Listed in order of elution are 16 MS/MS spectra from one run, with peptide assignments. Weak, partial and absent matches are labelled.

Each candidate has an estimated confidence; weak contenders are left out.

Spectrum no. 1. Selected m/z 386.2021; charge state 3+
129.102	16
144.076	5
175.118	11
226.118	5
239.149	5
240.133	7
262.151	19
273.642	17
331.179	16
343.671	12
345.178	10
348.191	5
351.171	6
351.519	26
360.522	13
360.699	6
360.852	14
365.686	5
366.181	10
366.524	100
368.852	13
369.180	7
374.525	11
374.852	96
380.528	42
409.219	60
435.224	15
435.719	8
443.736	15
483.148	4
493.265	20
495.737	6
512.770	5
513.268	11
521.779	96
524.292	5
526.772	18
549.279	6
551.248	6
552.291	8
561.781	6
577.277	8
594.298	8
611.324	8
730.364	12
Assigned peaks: 175.118 = y(1) | 262.151 = y(2) | 409.219 = y(3) | 273.642 = y(4)(2+) | 730.364 = y(6) | 365.686 = y(6)(2+) | 443.736 = y(7)(2+) | 493.265 = y(8)(2+) | 521.779 = y(9)(2+) | 348.191 = y(9)(3+) | 524.292 = b(5) | 611.324 = b(6) | 435.224 = y(7)-NH3(2+) | 512.770 = y(9)-H2O(2+) | 513.268 = y(9)-NH3(2+) | 594.298 = b(6)-NH3 | 366.181 = b(7)-NH3(2+) | 144.076 = a(2) | 380.528 = prec-NH3(3+)
Shortlist:
#1 NGVRPSHFSR | firm, 99%

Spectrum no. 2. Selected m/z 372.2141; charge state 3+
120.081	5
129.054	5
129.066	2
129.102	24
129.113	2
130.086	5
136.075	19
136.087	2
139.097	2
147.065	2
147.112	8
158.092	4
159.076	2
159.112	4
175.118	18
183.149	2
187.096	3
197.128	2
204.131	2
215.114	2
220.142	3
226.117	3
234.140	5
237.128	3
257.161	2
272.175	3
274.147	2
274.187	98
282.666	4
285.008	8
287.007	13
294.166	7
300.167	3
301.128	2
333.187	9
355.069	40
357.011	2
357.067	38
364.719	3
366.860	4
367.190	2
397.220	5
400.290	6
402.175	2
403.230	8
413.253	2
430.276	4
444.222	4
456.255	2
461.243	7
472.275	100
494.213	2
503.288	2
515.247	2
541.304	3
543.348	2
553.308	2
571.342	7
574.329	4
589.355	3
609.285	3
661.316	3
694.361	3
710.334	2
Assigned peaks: 175.118 = y(1) | 333.187 = y(3) | 461.243 = y(4) | 574.329 = y(5) | 300.167 = b(3) | 413.253 = b(4) | 541.304 = b(5) | 158.092 = y(1)-NH3 | 444.222 = y(4)-NH3 | 456.255 = y(8)-H2O(2+) | 272.175 = a(3) | 129.113 = immonium R
Shortlist:
#1 KGNLQLQGTR | good, 90%

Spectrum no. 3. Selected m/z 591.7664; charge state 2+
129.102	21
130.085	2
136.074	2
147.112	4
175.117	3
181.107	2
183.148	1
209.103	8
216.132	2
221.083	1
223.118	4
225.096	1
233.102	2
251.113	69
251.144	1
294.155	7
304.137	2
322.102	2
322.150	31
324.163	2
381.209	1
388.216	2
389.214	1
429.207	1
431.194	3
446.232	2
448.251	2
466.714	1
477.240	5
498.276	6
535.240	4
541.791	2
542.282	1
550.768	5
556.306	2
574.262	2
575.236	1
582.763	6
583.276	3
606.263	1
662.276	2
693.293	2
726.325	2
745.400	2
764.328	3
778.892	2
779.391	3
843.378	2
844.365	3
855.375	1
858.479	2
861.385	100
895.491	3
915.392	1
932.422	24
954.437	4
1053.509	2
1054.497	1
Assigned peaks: 175.117 = y(1) | 446.232 = y(4) | 606.263 = y(5) | 693.293 = y(6) | 764.328 = y(7) | 861.385 = y(8) | 431.194 = y(8)(2+) | 932.422 = y(9) | 466.714 = y(9)(2+) | 535.240 = y(10)(2+) | 251.113 = b(2) | 322.150 = b(3) | 429.207 = y(4)-NH3 | 843.378 = y(8)-H2O | 844.365 = y(8)-NH3 | 915.392 = y(9)-NH3 | 233.102 = b(2)-H2O | 304.137 = b(3)-H2O | 223.118 = a(2) | 294.155 = a(3) | 582.763 = prec-H2O(2+) | 181.107 = int HA-CO | 209.103 = int HA
Shortlist:
#1 [Acetyl]-AHAPASC[Carbamidomethyl]PSSR | firm, 99%
Likely co-fragmented peptide: KVVETEDAYK, charge 2, m/z 591.30; its peaks: 147.112 = y(1) | 381.209 = y(3) | 726.325 = y(6) | 954.437 = y(8) | 1053.509 = y(9)

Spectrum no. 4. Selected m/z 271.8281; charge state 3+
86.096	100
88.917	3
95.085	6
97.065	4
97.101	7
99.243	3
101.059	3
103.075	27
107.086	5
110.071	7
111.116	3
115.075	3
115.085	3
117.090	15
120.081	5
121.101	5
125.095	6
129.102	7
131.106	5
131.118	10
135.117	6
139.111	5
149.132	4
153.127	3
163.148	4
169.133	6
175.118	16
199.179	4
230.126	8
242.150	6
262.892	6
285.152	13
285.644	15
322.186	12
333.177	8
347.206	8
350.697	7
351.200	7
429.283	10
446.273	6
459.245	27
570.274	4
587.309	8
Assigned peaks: 175.118 = y(1) | 459.245 = y(3) | 230.126 = y(3)(2+) | 350.697 = y(6)(2+) | 242.150 = b(3) | 86.096 = immonium L/I | 110.071 = immonium H | 120.081 = immonium F
Shortlist:
#1 LAGLFHR | fair, 70%

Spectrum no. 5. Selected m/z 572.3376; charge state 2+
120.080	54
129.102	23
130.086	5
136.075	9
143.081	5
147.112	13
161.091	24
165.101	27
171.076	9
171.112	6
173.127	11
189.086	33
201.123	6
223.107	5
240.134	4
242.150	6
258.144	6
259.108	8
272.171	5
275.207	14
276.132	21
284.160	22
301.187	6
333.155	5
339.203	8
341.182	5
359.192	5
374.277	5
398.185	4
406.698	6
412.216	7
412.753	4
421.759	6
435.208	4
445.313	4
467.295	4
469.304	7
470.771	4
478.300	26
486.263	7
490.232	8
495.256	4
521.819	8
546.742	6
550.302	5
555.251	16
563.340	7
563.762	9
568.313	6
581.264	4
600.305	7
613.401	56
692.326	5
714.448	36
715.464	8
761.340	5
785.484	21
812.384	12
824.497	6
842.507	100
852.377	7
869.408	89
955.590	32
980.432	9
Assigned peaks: 147.112 = y(1) | 275.207 = y(2) | 374.277 = y(3) | 445.313 = y(4) | 613.401 = y(6) | 714.448 = y(7) | 785.484 = y(8) | 842.507 = y(9) | 421.759 = y(9)(2+) | 955.590 = y(10) | 478.300 = y(10)(2+) | 521.819 = y(11)(2+) | 189.086 = b(2) | 359.192 = b(4) | 129.102 = y(1)-H2O | 130.086 = y(1)-NH3 | 824.497 = y(9)-H2O | 412.753 = y(9)-H2O(2+) | 171.076 = b(2)-H2O | 284.160 = b(3)-H2O | 341.182 = b(4)-H2O | 412.216 = b(5)-H2O | 161.091 = a(2) | 143.081 = int AA | 171.112 = int LG | 173.127 = int SL-CO | 201.123 = int SL | 240.134 = int PAA | 242.150 = int LGA | 258.144 = int SLG | 339.203 = int PAAV | 467.295 = int PAAVK
Shortlist:
#1 TSLGATPAAVKK | firm, 99%
Likely co-fragmented peptide: FQGPDNGQGPK, charge 2, m/z 572.77; its peaks: 276.132 = b(2) | 301.187 = y(3) | 333.155 = b(3) | 486.263 = y(5) | 600.305 = y(6) | 812.384 = y(8) | 869.408 = y(9)

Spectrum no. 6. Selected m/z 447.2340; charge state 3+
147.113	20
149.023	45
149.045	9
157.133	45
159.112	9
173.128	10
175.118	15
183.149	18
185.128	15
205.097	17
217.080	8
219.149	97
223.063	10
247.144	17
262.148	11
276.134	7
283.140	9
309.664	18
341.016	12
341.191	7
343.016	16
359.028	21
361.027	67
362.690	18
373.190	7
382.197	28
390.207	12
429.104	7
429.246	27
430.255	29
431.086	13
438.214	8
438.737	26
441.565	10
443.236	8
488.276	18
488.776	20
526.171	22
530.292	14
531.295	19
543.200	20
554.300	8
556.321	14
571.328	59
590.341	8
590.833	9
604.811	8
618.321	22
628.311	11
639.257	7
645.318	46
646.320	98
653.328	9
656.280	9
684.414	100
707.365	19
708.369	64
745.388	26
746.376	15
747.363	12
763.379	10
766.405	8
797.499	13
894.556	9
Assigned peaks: 147.113 = y(1) | 571.328 = y(5) | 684.414 = y(6) | 797.499 = y(7) | 894.556 = y(8) | 590.341 = y(11)(2+) | 543.200 = b(5) | 656.280 = b(6) | 554.300 = y(5)-NH3 | 526.171 = b(5)-NH3 | 639.257 = b(6)-NH3 | 441.565 = prec-NH3(3+)
Shortlist:
#1 C[Carbamidomethyl]GNNPLIGRPNK | firm, 99%

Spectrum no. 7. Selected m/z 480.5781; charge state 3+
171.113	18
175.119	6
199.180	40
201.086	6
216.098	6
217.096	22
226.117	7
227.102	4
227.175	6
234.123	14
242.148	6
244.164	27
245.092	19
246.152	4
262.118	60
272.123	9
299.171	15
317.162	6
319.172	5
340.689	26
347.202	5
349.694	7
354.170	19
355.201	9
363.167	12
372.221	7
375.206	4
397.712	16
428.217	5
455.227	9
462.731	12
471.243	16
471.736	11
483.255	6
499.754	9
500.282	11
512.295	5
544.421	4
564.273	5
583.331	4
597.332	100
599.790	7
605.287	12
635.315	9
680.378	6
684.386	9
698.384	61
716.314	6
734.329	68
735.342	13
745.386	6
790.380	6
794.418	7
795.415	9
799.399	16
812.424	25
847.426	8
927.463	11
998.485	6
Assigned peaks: 175.119 = y(1) | 512.295 = y(4) | 583.331 = y(5) | 684.386 = y(6) | 799.399 = y(7) | 927.463 = y(8) | 998.485 = y(9) | 499.754 = y(9)(2+) | 564.273 = y(10)(2+) | 599.790 = y(11)(2+) | 635.315 = y(12)(2+) | 171.113 = b(2) | 242.148 = b(3) | 455.227 = y(8)-H2O(2+)
Shortlist:
#1 AVAAEAQDTATHVR | good, 90%
Likely co-fragmented peptide: FNTPQQPK, charge 2, m/z 480.25; its peaks: 244.164 = y(2) | 262.118 = b(2) | 363.167 = b(3) | 372.221 = y(3) | 500.282 = y(4) | 597.332 = y(5) | 698.384 = y(6) | 812.424 = y(7)

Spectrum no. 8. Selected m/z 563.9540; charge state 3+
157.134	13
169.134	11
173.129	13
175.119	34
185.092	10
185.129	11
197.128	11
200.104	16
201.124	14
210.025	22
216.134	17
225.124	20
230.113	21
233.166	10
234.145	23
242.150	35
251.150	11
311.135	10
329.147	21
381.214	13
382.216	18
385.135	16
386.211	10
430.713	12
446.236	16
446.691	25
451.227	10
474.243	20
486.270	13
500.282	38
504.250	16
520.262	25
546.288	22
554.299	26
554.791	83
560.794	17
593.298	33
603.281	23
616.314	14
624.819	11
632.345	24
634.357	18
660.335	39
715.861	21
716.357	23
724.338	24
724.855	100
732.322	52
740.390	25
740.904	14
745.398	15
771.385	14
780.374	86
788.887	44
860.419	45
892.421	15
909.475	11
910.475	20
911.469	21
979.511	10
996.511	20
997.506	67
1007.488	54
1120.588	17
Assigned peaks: 175.119 = y(1) | 474.243 = y(4) | 603.281 = y(5) | 732.322 = y(6) | 860.419 = y(7) | 430.713 = y(7)(2+) | 1007.488 = y(8) | 504.250 = y(8)(2+) | 1120.588 = y(9) | 560.794 = y(9)(2+) | 624.819 = y(10)(2+) | 660.335 = y(11)(2+) | 724.855 = y(12)(2+) | 788.887 = y(13)(2+) | 242.150 = b(2) | 616.314 = y(10)-NH3(2+) | 715.861 = y(12)-H2O(2+) | 716.357 = y(12)-NH3(2+) | 780.374 = y(13)-NH3(2+) | 225.124 = b(2)-NH3 | 200.104 = int AQ | 311.135 = int QEA-H2O | 329.147 = int QEA
Shortlist:
#1 LQEAQLFKEEGNQR | firm, 99%

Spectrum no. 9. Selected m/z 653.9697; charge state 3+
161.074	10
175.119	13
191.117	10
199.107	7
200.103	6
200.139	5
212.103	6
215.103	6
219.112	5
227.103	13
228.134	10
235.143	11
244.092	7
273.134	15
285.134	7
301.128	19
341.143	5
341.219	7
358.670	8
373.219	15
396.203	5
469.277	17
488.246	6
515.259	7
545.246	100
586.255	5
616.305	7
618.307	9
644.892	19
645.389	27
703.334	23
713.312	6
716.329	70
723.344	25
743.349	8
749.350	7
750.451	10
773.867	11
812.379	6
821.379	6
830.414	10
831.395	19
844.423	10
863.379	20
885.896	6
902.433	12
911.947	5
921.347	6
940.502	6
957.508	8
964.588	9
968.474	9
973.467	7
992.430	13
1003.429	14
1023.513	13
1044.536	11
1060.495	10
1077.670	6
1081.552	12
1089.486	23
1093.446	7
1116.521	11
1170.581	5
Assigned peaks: 175.119 = y(1) | 373.219 = y(3) | 488.246 = y(4) | 616.305 = y(5) | 703.334 = y(6) | 831.395 = y(7) | 902.433 = y(8) | 973.467 = y(9) | 1060.495 = y(10) | 244.092 = b(3)
Shortlist:
#1 GADQDVGSAVSAAQSQDPTR | firm, 99%
Likely co-fragmented peptide: VQIGVVGGSDYSK, charge 2, m/z 654.84; its peaks: 228.134 = b(2) | 341.219 = b(3) | 713.312 = y(7) | 812.379 = y(8) | 1081.552 = y(11)

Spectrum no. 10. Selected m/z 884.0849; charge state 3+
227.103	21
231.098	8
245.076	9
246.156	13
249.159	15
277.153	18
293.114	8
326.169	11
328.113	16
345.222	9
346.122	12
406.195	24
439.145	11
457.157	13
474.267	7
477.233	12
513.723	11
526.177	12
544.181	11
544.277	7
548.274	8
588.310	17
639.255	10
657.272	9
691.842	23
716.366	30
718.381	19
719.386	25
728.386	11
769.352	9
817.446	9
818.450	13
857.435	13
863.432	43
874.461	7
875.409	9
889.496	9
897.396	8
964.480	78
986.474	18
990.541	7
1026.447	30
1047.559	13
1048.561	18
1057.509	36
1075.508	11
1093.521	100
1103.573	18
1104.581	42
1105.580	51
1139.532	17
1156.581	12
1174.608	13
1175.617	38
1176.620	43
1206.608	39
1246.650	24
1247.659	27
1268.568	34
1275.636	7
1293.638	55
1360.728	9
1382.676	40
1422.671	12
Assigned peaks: 544.277 = y(5) | 728.386 = y(7) | 857.435 = y(8) | 986.474 = y(9) | 1057.509 = y(10) | 1156.581 = y(11) | 1382.676 = y(13) | 691.842 = y(13)(2+) | 769.352 = b(7) | 897.396 = b(8) | 1026.447 = b(9) | 513.723 = b(9)(2+) | 1139.532 = b(10) | 1268.568 = b(11) | 326.169 = int PEV
Shortlist:
#1 THTVNSEQEIEPEVAEEALENGPK | good, 90%
Likely co-fragmented peptide: EDTESLETFQNEVAR, charge 2, m/z 884.40; its peaks: 245.076 = b(2) | 246.156 = y(2) | 345.222 = y(3) | 346.122 = b(3) | 474.267 = y(4) | 588.310 = y(5) | 716.366 = y(6) | 863.432 = y(7) | 964.480 = y(8) | 1093.521 = y(9) | 1206.608 = y(10) | 1293.638 = y(11)

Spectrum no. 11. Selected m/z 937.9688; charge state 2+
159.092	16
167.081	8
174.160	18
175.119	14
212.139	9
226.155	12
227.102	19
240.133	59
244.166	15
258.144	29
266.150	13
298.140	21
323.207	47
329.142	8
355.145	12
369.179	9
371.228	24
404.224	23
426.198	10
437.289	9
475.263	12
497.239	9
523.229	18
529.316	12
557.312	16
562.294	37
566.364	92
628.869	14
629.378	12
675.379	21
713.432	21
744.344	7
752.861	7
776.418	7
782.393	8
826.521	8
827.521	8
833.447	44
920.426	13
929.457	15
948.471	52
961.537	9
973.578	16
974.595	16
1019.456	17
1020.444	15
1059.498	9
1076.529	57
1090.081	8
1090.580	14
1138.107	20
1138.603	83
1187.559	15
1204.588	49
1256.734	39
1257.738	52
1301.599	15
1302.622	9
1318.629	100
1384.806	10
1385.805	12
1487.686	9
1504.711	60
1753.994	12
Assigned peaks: 175.119 = y(1) | 404.224 = y(3) | 475.263 = y(4) | 562.294 = y(5) | 675.379 = y(6) | 776.418 = y(7) | 833.447 = y(8) | 948.471 = y(9) | 1076.529 = y(10) | 1204.588 = y(11) | 1318.629 = y(12) | 1504.711 = y(13) | 752.861 = y(13)(2+) | 258.144 = b(3) | 371.228 = b(4) | 557.312 = b(5) | 1059.498 = y(10)-NH3 | 1187.559 = y(11)-NH3 | 1301.599 = y(12)-NH3 | 1487.686 = y(13)-NH3 | 744.344 = y(13)-NH3(2+) | 240.133 = b(3)-H2O | 529.316 = a(5) | 929.457 = prec-NH3(2+) | 159.092 = immonium W
Shortlist:
#1 GSLLWNQQDGTLSATQR | firm, 99%

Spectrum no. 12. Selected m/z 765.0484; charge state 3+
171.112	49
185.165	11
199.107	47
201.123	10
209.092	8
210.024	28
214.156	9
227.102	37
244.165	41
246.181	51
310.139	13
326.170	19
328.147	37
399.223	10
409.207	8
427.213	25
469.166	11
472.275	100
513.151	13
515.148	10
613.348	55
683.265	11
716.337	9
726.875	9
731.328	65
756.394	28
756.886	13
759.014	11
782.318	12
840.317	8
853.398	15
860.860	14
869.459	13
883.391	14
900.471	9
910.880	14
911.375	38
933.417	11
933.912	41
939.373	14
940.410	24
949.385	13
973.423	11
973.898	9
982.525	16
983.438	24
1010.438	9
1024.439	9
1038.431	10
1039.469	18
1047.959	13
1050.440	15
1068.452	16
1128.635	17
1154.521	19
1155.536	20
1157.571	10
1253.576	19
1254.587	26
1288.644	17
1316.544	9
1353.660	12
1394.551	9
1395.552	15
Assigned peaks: 244.165 = y(2) | 1128.635 = y(10) | 613.348 = y(11)(2+) | 1068.452 = b(10) | 472.275 = y(8)-NH3(2+) | 209.092 = b(2)-NH3 | 949.385 = b(9)-H2O | 1050.440 = b(10)-H2O | 1316.544 = b(13)-NH3 | 310.139 = int PPD
Shortlist:
#1 QPPPDSSEETPPATQNFIIPK | tentative, 60%

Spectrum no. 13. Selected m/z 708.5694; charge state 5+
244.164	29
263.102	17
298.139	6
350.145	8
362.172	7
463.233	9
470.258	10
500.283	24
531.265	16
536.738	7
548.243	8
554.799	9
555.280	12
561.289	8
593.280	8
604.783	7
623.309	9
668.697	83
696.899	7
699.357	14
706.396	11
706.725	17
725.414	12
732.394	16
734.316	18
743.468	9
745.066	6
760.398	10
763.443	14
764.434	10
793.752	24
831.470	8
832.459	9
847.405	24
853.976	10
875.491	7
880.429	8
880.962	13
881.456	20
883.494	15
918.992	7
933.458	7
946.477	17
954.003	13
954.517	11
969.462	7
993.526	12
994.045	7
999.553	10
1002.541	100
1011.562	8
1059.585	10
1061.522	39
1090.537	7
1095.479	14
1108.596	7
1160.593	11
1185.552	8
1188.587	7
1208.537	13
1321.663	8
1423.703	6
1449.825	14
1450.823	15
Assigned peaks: 244.164 = y(2) | 470.258 = y(4) | 883.494 = y(7) | 1011.562 = y(8) | 1449.825 = y(12) | 725.414 = y(12)(2+) | 853.976 = y(14)(2+) | 954.003 = y(16)(2+) | 1002.541 = y(17)(2+) | 668.697 = y(17)(3+) | 706.396 = y(18)(3+) | 793.752 = y(20)(3+) | 1061.522 = b(10) | 531.265 = b(10)(2+) | 1160.593 = b(11) | 993.526 = y(17)-H2O(2+) | 994.045 = y(17)-NH3(2+) | 263.102 = int FD | 298.139 = int PAE | 350.145 = int PHD | 362.172 = int DVF | 548.243 = int PHDPT | 555.280 = int PAEEK | 706.725 = y(18)(3+) isotope | 1450.823 = y(12) isotope
Shortlist:
#1 TILPHDPTADVFDIPAEEKPVEIQWVKPEPK | good, 90%

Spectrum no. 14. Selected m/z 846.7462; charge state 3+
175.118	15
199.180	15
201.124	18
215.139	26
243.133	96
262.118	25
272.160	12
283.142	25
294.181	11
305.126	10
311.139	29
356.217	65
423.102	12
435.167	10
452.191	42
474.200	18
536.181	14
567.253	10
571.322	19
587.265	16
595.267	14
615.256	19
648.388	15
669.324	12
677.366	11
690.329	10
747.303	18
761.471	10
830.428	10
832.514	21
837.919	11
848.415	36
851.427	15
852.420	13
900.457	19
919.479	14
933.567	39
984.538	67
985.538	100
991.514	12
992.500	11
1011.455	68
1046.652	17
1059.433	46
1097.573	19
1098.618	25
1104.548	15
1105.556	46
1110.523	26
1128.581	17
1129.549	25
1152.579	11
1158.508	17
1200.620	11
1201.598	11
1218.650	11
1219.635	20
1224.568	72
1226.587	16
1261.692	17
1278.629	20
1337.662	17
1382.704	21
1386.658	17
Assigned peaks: 648.388 = y(6) | 761.471 = y(7) | 832.514 = y(8) | 933.567 = y(9) | 1046.652 = y(10) | 848.415 = y(16)(2+) | 215.139 = y(4)-NH3(2+)
Shortlist:
#1 TFHETLNC[Carbamidomethyl]C[Carbamidomethyl]GSNALTALTTSVLK | good, 90%

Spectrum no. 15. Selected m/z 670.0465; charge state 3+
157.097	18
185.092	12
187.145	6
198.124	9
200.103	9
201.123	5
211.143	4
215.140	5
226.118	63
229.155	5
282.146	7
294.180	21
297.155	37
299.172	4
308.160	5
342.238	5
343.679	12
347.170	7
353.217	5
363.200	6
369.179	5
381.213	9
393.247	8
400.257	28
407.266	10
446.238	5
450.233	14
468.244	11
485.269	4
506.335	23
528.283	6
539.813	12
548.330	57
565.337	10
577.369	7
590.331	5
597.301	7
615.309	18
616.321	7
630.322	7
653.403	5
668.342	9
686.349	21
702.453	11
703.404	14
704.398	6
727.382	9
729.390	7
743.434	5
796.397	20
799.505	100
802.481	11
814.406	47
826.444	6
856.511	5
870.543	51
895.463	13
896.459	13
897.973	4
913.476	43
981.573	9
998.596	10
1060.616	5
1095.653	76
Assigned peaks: 294.180 = y(2) | 393.247 = y(3) | 506.335 = y(4) | 702.453 = y(6) | 799.505 = y(7) | 400.257 = y(7)(2+) | 870.543 = y(8) | 998.596 = y(9) | 1095.653 = y(10) | 548.330 = y(10)(2+) | 185.092 = b(2) | 282.146 = b(3) | 369.179 = b(4) | 468.244 = b(5) | 615.309 = b(6) | 686.349 = b(7) | 814.406 = b(8) | 913.476 = b(9) | 981.573 = y(9)-NH3 | 539.813 = y(10)-NH3(2+) | 450.233 = b(5)-H2O | 597.301 = b(6)-H2O | 668.342 = b(7)-H2O | 796.397 = b(8)-H2O | 895.463 = b(9)-H2O | 157.097 = a(2) | 198.124 = int PQ-CO | 200.103 = int AQ | 226.118 = int PQ | 297.155 = int PQA | 299.172 = int AQV | 347.170 = int FAQ | 381.213 = int PPSV | 407.266 = int PPVL | 446.238 = int VFAQ | 528.283 = int PPSVF | 590.331 = int PQAPPV | 630.322 = int PSVFAQ | 653.403 = int PPVLVF | 896.459 = b(9)-H2O isotope
Shortlist:
#1 SPPSVFAQVPQAPPVLVFK | firm, 99%

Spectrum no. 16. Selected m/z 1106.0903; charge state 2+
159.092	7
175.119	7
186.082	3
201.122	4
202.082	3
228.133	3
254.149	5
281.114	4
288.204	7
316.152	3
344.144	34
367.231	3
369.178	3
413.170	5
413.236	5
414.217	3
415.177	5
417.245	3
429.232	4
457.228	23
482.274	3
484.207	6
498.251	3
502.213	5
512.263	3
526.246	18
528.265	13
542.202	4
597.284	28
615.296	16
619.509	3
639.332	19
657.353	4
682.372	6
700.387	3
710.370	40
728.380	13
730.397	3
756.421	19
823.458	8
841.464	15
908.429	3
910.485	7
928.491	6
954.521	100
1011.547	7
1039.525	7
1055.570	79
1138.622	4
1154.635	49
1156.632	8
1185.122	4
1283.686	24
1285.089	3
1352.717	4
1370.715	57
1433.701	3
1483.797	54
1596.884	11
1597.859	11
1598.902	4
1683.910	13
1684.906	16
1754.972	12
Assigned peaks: 175.119 = y(1) | 288.204 = y(2) | 417.245 = y(3) | 756.421 = y(6) | 954.521 = y(8) | 1055.570 = y(9) | 1154.635 = y(10) | 1283.686 = y(11) | 1370.715 = y(12) | 1483.797 = y(13) | 1596.884 = y(14) | 1683.910 = y(15) | 344.144 = b(3) | 457.228 = b(4) | 528.265 = b(5) | 615.296 = b(6) | 728.380 = b(7) | 841.464 = b(8) | 928.491 = b(9) | 1352.717 = y(12)-H2O | 597.284 = b(6)-H2O | 710.370 = b(7)-H2O | 823.458 = b(8)-H2O | 910.485 = b(9)-H2O | 1039.525 = b(10)-H2O | 316.152 = a(3) | 429.232 = a(4) | 700.387 = a(7) | 201.122 = int SI | 413.236 = int DLIA | 1684.906 = y(15) isotope
Shortlist:
#1 DDLIASILSEVTPTPLEELR | firm, 99%

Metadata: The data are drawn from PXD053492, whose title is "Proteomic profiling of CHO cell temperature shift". Sample from Cricetulus griseus. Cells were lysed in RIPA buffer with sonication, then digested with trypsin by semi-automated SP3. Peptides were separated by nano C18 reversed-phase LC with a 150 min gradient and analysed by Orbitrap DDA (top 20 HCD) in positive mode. The proteins had been digested by trypsin. Data were collected with HCD fragmentation on Orbitrap Eclipse.